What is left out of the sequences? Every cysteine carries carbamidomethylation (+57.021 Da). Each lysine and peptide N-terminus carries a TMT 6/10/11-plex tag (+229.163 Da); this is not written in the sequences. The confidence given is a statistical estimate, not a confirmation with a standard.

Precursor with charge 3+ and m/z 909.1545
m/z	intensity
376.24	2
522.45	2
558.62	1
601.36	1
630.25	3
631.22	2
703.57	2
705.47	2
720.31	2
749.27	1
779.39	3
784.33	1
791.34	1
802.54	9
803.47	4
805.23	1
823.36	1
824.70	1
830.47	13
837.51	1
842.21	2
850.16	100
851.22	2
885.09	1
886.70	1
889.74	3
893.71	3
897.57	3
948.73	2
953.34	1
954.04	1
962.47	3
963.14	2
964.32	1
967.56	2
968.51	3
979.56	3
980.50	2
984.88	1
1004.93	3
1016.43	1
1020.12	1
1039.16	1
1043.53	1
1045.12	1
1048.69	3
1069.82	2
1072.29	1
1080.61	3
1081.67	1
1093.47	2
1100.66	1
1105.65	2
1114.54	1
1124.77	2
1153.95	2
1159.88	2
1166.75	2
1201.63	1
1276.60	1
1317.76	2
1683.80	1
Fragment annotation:
705.47 y4
779.39 b4
802.54 y5
803.47 y5 M+1
962.47 b16(2+)
979.56 b6
1080.61 b7
1081.67 b7 M+1
Leading candidate: CYLITVTPVYADGPGSPESIK, probability 90%
Monoisotopic mass: 2724.4450 Da; Intensity explained: 13%; Backbone bonds with an ion: 5 of 20; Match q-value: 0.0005; Neutral mass: 2724.442 Da; Order not shown by the fragments: C1-I4, T5-V6, P8-S16, E18-K21

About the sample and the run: Sample organism: Homo sapiens. Experimental condition: fraction: 18. The proteins underwent trypsin digestion. Peptides were fragmented with CID and the spectra were recorded on Orbitrap Fusion Lumos. Fragment tolerance: 0.5 m/z.